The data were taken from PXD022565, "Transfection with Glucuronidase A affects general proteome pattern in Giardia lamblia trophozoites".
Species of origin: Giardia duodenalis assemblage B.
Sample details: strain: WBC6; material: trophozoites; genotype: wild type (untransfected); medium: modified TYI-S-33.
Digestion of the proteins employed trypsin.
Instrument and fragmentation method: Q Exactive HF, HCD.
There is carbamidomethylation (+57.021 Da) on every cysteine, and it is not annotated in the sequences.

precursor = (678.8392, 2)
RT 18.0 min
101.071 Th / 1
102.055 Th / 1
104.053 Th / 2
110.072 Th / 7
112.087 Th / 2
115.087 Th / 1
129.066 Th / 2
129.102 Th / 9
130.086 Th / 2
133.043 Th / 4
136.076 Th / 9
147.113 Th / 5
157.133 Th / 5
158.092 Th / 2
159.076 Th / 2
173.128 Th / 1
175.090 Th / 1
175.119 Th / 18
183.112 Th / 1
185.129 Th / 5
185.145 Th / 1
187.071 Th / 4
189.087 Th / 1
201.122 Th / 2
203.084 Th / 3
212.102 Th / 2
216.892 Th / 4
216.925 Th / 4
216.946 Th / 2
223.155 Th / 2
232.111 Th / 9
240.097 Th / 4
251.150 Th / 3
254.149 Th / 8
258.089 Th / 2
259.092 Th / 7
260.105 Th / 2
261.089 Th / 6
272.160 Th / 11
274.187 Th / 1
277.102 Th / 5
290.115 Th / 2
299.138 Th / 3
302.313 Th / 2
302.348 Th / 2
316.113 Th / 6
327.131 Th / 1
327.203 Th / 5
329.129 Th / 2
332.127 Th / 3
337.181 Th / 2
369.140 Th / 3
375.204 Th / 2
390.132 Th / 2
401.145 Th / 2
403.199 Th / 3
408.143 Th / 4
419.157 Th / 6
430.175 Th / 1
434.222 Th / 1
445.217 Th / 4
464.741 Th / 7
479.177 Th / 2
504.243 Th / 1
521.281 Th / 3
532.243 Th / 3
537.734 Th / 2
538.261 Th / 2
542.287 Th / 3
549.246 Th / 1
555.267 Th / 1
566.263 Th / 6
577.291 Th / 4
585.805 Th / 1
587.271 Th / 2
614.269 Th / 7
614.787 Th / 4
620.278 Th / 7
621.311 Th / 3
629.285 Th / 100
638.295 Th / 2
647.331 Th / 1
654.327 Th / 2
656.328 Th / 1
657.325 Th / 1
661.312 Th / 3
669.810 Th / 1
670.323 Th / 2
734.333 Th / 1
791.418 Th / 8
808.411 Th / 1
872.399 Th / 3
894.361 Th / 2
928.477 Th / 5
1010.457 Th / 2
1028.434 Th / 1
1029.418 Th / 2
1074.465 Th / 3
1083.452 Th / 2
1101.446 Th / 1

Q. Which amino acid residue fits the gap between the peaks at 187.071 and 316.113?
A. The spacing of 129.042 matches glutamate (E), whose residue mass is 129.043.

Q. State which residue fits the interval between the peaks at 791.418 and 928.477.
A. With a residue mass of 137.059, histidine (H) matches the gap of 137.059.

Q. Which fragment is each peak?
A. y_1 +R 175.119, y_5 577.291, y_7 +IT 791.418, y_8 +H 928.477, y_8^2 464.741, y_9^2 +L 521.281, y_10^2 +E 585.805, b_2 +DA 187.071, b_3 +E 316.113, b_5 +LH 566.263, y_1-17 158.092, y_6-17 661.312, a_2 159.076, a_5 538.261, precursor-17^2 670.323, imm. E 102.055, imm. H 110.072, imm. R-17 112.087, imm. C(cam) 133.043

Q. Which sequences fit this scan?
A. DAELHITGGCKR
Match probability: 99%

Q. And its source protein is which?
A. Glyceraldehyde-3-phosphate dehydrogenase (QR46_3453, A0A132NR14), residues 106 to 117.

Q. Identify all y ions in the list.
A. y1, y5, y7, y8, y9 and y10.

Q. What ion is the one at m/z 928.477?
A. The peak at m/z 928.477 belongs to y_8, i.e. the last 8 residues (HITGGCKR), charge 1+.